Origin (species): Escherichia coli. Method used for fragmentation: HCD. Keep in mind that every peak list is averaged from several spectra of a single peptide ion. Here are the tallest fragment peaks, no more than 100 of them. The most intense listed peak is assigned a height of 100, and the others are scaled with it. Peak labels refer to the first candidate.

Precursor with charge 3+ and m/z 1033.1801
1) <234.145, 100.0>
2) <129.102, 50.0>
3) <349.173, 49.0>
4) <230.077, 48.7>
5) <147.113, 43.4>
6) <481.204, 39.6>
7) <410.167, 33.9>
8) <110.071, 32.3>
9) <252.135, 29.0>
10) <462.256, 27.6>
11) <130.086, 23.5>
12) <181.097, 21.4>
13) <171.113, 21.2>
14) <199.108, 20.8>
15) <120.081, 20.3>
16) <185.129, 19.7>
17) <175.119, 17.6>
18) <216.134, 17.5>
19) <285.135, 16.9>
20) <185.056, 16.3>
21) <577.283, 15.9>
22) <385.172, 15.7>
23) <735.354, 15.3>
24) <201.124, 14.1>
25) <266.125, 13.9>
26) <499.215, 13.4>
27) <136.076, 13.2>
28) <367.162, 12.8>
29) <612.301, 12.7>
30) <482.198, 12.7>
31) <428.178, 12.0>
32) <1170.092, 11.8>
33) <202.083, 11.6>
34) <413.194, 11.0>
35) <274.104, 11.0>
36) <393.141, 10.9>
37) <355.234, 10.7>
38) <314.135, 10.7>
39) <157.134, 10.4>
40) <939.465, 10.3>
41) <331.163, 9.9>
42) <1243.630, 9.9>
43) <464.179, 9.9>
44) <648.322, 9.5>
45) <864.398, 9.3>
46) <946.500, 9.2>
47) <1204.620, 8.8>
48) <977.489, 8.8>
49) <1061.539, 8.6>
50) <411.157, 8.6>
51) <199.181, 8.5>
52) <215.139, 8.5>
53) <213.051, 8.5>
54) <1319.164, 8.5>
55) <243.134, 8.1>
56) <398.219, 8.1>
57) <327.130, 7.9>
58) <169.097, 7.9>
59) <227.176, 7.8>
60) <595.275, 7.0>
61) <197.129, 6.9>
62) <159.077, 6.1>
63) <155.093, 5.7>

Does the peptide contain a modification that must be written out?
Yes. Mods: carbamidomethylation on C11.

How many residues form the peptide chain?
The peptide has 28 residues.

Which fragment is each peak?
147.113  y1
234.145  y2
349.173  y3
462.256  y4
577.283  y5
648.322  y6
735.354  y7
864.398  y8
977.489  y9
1170.092  y21^2+
1243.630  y22^2+
230.077  b2
327.130  b3
428.178  b4
499.215  b5
612.301  b6
129.102  y1-18
130.086  y1-17
216.134  y2-18
331.163  y3-18
213.051  b2-17
410.167  b4-18
411.157  b4-17
481.204  b5-18
595.275  b6-17
202.083  a2
157.134  int AL-28
159.077  int SA
169.097  int PA
171.113  int PT-28
181.097  int PT-18
185.129  int AL
197.129  int TL-18
199.108  int PT
199.181  int LL-28
215.139  int TL
227.176  int LL
243.134  int LE
266.125  int HQ
274.104  int SAD
285.135  int FH
398.219  int LFH
413.194  int FHQ
110.071  immonium H
120.081  immonium F

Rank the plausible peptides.
DNPTALFHQLC[Carbamidomethyl]GDRPATLLLESADIDSK
Assignment confidence: 99%

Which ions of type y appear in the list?
y1, y2, y3, y4, y5, y6, y7, y8, y9, y21 and y22.

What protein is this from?
Anthranilate synthase component 1 (trpE, P00895), residues 19 to 46.